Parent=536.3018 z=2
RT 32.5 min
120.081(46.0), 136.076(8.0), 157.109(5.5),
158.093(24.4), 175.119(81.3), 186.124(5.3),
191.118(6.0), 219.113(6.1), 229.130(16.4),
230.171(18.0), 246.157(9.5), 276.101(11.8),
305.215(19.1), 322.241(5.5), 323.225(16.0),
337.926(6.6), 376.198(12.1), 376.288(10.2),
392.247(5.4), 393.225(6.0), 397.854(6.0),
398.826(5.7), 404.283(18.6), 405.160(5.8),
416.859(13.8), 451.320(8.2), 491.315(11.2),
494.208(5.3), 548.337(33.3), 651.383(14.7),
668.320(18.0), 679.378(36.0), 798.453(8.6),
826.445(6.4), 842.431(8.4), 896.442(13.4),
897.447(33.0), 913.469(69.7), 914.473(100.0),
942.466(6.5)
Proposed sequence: [TMTpro]-VSGMFAR
Reliability: 99%
Close rivals: nothing close
Molecular formula: C41[13C]7H79N11[15N]2O12S | Theoretical neutral mass: 1070.5867 Da | Error: +2.2 ppm | Intensity explained: 54% | Bond coverage: 6 of 6 | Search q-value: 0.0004 | Protein: Vesicular inhibitory amino acid transporter (Slc32a1, O35458) | Residues: 24-30 | Residues whose order the peaks leave open: none
Explained peaks: 175.12 = y1; 246.16 = y2; 393.23 = y3; 668.32 = y6; 404.28 = b1; 491.32 = b2; 548.34 = b3; 679.38 = b4; 826.45 = b5; 157.11 = y1-H2O; 158.09 = y1-NH3; 229.13 = y2-NH3; 376.20 = y3-NH3; 376.29 = a1; 651.38 = a4; 798.45 = a5; 191.12 = int FA-CO; 219.11 = int FA; 276.10 = int SGM; 120.08 = Imm-F; 305.22 = tag ion

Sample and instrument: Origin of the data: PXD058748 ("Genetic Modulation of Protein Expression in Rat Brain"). The sample comes from Rattus norvegicus. Cleavage enzyme: trypsin. Measured on Orbitrap Fusion (HCD).